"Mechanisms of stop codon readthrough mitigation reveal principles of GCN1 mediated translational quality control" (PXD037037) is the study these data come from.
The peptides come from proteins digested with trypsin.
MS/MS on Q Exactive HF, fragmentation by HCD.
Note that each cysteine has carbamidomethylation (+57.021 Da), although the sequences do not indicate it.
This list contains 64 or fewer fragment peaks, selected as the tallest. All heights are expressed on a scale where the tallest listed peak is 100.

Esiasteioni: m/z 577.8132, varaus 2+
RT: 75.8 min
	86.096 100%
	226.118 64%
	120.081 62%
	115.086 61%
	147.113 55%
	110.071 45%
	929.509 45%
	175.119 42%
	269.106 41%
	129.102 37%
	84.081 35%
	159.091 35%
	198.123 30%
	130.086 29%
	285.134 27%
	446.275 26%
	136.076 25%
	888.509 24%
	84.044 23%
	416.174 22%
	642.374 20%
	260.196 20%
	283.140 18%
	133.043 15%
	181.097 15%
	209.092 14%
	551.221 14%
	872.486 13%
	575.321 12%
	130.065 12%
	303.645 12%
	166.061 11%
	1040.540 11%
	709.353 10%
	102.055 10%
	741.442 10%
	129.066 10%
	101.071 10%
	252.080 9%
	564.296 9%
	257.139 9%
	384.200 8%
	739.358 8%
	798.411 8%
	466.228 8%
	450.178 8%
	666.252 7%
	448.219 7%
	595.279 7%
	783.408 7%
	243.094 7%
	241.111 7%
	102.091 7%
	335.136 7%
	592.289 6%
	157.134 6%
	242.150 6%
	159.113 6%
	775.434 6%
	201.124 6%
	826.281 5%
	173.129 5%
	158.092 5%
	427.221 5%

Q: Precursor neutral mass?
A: The expression (m/z − 1.00728) × 2 evaluates to 1153.612 Da.

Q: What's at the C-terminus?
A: Lysine [K].

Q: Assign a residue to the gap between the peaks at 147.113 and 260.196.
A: gap=113.083; residue=leucine or isoleucine (L/I); residue mass=113.084

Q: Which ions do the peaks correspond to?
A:
* 84.044 = imm(E-H2O)
* 84.081 = imm(K-NH3)
* 86.096 = imm(L/I)
* 101.071 = imm(Q)
* 102.055 = imm(E)
* 129.102 = y1-H2O
* 130.086 = y1-NH3
* 147.113 = y1
* 159.091 = imm(W)
* 198.123 = a2
* 209.092 = b2-NH3
* 226.118 = b2
* 260.196 = y2
* 283.140 = b3
* 427.221 = internal-PSLE
* 446.275 = y3
* 575.321 = y4
* 709.353 = b7
* 775.434 = y6
* 872.486 = y7
* 929.509 = y8
* 1040.540 = y9-NH3

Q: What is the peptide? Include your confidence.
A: PQGPSLEWLK (high)

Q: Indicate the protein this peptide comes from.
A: NADH dehydrogenase [ubiquinone] 1 alpha subcomplex subunit 3 (NDUFA3, O95167, Homo sapiens), residues 73 to 82.

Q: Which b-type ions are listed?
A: b2, b3 and b7.

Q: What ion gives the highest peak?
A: The peak at m/z 86.096 comes from imm(L/I), that is, the immonium ion of leucine or isoleucine.